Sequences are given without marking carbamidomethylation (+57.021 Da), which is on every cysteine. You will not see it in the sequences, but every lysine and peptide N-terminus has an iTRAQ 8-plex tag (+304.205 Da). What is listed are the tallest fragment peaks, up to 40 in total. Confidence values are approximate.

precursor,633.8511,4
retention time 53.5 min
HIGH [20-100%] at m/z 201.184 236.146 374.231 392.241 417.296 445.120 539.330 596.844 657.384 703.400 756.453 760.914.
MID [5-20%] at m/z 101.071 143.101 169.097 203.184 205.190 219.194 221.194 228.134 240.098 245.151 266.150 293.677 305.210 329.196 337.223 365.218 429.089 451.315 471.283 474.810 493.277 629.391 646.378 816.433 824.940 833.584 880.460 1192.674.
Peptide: SPPAVQQDNVDEDLIRK
ID confidence: almost certain, 99%
Also possible: none close
Mods: only the fixed ones
Error: -2.0 ppm
Share of listed intensity explained: 63%
Bonds covered: 12 of 16
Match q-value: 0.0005
Protein match: Ubiquitin-like modifier-activating enzyme 1 (Uba1, Q5U300)
Position in protein: 369-385
Observed mass: 2531.375 Da
Order taken from the database: P2-A4, L14-R16
Peak assignments:
| m/z | ion |
|---|---|
| 451.32 | y1 +K |
| 833.58 | y4 +LIR |
| 417.30 | y4++ |
| 474.81 | y5++ +D |
| 539.33 | y6++ +E |
| 1192.67 | y7 +D |
| 596.84 | y7++ |
| 646.38 | y8++ +V |
| 703.40 | y9++ +N |
| 760.91 | y10++ +D |
| 824.94 | y11++ +Q |
| 392.24 | b1 +S |
| 657.38 | b4 +PPA |
| 756.45 | b5 +V |
| 816.43 | y11-NH3++ |
| 880.46 | y12-NH3++ |
| 471.28 | b2-H2O |
| 629.39 | a4 |
| 169.10 | PA internal |
| 228.13 | VQ internal |
| 266.15 | PPA internal |
| 365.22 | PPAV internal |
| 493.28 | PPAVQ internal |
| 101.07 | imm(Q) |
| 305.21 | intact tag |

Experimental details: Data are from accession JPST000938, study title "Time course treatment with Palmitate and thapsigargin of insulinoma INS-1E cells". The sample originates from Rattus rattus. Conditions of this sample: material: INS-1E insulinoma cells; strain: INS-1E. Protease for the digest: trypsin. Peptides were fragmented with HCD and the spectra were recorded on LTQ Orbitrap Velos.